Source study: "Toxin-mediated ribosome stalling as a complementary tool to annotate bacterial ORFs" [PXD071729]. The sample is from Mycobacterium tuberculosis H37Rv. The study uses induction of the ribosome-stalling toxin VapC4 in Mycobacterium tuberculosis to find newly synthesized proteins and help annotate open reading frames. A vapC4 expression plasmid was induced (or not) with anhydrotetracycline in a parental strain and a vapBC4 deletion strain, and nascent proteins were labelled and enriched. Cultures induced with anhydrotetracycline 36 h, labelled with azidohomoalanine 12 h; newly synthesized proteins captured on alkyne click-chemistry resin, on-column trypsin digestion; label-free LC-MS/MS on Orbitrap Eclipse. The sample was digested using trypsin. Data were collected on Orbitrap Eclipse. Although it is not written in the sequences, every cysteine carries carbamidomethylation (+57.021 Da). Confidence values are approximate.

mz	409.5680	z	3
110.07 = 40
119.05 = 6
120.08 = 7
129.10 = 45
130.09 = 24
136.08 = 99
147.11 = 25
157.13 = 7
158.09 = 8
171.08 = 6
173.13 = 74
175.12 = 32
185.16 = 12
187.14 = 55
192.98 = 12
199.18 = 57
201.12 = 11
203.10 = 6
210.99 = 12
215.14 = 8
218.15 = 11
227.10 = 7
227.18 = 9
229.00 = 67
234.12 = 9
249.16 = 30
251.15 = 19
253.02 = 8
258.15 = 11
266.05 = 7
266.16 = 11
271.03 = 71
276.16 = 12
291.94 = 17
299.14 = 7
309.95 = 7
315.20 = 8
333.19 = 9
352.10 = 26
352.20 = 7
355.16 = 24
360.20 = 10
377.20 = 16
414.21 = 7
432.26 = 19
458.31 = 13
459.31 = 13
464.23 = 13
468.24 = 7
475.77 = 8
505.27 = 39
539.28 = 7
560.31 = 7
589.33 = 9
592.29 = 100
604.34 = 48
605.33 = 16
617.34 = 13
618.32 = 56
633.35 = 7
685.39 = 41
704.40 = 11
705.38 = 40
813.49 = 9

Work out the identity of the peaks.
147.11: y1 +K
218.15: y2 +A
685.39: y6
813.49: y7 +K
475.77: y8++ +H
414.21: b3 +YLH
505.27: b8++
129.10: y1-H2O
130.09: y1-NH3
201.12: y2-NH3
249.16: a2
355.16: int(PEQ)
539.28: int(PEQLA)
110.07: immonium H
136.08: immonium Y

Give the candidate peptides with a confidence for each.
YLHKPEQLAK
Probability correct: 99%
Another precursor seems to contribute: LLGASTEK (2+), giving b2 227.18, y2 276.16, y3 377.20, y4 464.23, y6 592.29, y7 705.38